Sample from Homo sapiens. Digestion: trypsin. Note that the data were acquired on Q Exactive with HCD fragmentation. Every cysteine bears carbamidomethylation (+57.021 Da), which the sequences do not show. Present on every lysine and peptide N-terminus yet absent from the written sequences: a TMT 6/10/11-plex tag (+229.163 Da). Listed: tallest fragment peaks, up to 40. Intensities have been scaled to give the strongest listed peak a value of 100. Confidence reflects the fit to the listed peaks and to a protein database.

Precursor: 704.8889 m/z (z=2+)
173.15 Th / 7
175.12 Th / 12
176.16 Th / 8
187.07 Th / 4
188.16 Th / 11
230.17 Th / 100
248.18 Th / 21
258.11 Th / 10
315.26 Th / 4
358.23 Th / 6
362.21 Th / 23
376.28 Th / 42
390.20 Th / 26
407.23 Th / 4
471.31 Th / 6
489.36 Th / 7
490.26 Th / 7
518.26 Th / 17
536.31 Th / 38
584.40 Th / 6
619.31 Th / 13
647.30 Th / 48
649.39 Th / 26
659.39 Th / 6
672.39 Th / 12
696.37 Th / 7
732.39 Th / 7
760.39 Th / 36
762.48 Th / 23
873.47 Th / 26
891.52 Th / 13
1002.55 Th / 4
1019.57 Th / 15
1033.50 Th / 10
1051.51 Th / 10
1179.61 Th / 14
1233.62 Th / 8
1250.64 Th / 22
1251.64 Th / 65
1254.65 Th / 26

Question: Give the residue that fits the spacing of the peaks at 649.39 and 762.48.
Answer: Measured gap 113.09 versus residue mass 113.08: a match to leucine or isoleucine (L/I).

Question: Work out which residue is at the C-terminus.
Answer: Lysine (K).

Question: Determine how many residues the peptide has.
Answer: The peptide has 7 residues.

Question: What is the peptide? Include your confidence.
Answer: CQELLCK
Certainty: high

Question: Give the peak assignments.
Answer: 230.17 [tag ion], 258.11 [internal QE], 362.21 [a1], 376.28 [y1], 390.20 [b1], 490.26 [a2], 518.26 [b2], 536.31 [y2], 619.31 [a3], 647.30 [b3], 649.39 [y3], 696.37 [precursor-NH3++], 732.39 [a4], 760.39 [b4], 762.48 [y4], 873.47 [b5], 891.52 [y5], 1002.55 [y6-NH3], 1019.57 [y6], 1033.50 [b6]

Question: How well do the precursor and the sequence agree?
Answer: Taking 704.8883 as the calculated m/z, the error equals +0.9 ppm.

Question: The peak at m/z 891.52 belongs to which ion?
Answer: The peak at m/z 891.52 belongs to y5, i.e. the last 5 residues (ELLCK), charge 1+.

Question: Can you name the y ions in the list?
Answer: y1, y2, y3, y4, y5 and y6.